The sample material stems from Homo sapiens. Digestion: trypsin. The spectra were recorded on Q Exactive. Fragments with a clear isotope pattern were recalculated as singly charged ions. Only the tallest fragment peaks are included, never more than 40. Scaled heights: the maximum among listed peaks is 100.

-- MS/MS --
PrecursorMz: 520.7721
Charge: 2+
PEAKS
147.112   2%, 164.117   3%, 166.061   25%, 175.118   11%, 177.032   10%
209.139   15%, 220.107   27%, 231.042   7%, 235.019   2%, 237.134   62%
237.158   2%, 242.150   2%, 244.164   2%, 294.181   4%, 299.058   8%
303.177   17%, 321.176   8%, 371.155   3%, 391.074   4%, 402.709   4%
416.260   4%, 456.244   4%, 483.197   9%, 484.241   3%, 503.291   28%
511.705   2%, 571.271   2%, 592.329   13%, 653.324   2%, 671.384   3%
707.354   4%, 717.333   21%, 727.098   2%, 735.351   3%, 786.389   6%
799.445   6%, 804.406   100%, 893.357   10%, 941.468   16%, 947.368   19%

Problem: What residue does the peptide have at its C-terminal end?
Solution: That is lysine (K).

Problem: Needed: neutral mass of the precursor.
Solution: 1039.530 Da, which is the difference m/z − 1.00728 multiplied by 2.

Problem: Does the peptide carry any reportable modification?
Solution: None.

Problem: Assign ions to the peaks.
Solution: 147.112 is y1 | 321.176 is y3 | 592.329 is y6 | 707.354 is y7 | 804.406 is y8 | 402.709 is y8^2 | 941.468 is y9 | 237.134 is b2 | 786.389 is y8-18 | 209.139 is a2 | 371.155 is internal PDTG | 484.241 is internal PDTGI | 571.271 is internal PDTGIS

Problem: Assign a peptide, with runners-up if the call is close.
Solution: VHPDTGISSK - confident, 99%

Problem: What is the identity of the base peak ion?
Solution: The peak at m/z 804.406 belongs to y8, i.e. the last 8 residues (PDTGISSK), charge 1+.